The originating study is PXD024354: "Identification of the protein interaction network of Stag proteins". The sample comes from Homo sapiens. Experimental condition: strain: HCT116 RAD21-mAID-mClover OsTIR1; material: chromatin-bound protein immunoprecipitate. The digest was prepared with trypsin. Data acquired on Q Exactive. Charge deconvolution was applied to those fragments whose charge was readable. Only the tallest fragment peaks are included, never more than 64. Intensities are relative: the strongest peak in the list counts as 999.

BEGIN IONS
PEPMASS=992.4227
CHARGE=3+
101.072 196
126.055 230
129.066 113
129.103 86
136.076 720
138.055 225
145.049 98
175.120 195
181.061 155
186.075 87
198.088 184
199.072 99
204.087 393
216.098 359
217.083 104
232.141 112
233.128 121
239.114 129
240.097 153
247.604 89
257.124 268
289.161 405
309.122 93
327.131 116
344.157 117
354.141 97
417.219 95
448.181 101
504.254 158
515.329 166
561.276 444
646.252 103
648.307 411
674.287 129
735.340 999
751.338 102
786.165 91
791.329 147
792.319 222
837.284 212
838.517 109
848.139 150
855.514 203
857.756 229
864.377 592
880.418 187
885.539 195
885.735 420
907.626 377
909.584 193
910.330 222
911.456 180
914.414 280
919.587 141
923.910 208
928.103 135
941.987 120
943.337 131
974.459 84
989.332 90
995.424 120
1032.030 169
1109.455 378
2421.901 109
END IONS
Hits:
1. QSSYSQQPYNNQGQQQNMESSGSQGGR: 0.90
Modified residues: none | Monoisotopic mass: 2974.2496 Da | Precursor error: -1.1 ppm | Intensity explained: 49% | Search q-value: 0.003 | Taxon: Homo sapiens | Precursor neutral mass: 2974.246 Da
Fragment annotation:
101.07,a1
136.08,imm. Y
175.12,y1
198.09,b2-H2O
199.07,b2-NH3
216.10,b2
217.08,int. ES
232.14,y2
257.12,int. QQ
289.16,y3
344.16,int. SQQ
417.22,y4
448.18,b4-H2O
504.25,y5
561.28,y6
648.31,y7
674.29,y13-H2O 2+
735.34,y8
791.33,b7-H2O
792.32,b7-NH3
864.38,y9
995.42,y10
1109.46,y11